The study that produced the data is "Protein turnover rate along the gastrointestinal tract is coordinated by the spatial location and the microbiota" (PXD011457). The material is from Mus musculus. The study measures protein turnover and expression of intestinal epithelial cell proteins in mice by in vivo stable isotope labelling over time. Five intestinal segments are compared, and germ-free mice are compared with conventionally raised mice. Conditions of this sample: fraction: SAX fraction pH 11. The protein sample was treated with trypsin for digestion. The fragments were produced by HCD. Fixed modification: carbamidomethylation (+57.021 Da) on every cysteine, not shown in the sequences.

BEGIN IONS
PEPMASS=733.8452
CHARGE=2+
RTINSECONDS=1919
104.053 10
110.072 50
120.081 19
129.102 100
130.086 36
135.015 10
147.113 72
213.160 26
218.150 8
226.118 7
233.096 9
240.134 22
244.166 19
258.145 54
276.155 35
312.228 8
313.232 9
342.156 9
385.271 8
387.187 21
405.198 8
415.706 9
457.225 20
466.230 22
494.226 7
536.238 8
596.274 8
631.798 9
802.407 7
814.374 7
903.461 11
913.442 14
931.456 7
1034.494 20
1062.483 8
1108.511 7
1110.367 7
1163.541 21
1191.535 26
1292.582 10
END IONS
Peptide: FGHGRFQTMEEK - 0.99
Modifications: none
Formula: C64H95N19O19S
Mass error: -0.9 ppm
Protein match: Large ribosomal subunit protein uL3 (Rpl3, P27659)
Taxon: Mus musculus
Stretches of unproven order: F1-G2, G4-Q7
Interpreted peaks: 104.053 imm. M, 110.072 imm. H, 120.081 imm. F, 129.102 y1-H2O, 130.086 y1-NH3, 147.113 y1, 233.096 internal-TM, 258.145 y2-H2O, 276.155 y2, 342.156 b3, 387.187 y3-H2O, 405.198 y3, 415.706 b7++, 457.225 b8-H2O++, 466.230 b8++, 536.238 y4, 596.274 b10++, 631.798 y10++, 903.461 a8, 913.442 b8-H2O, 931.456 b8, 1108.511 y9-NH3, 1163.541 a10, 1191.535 b10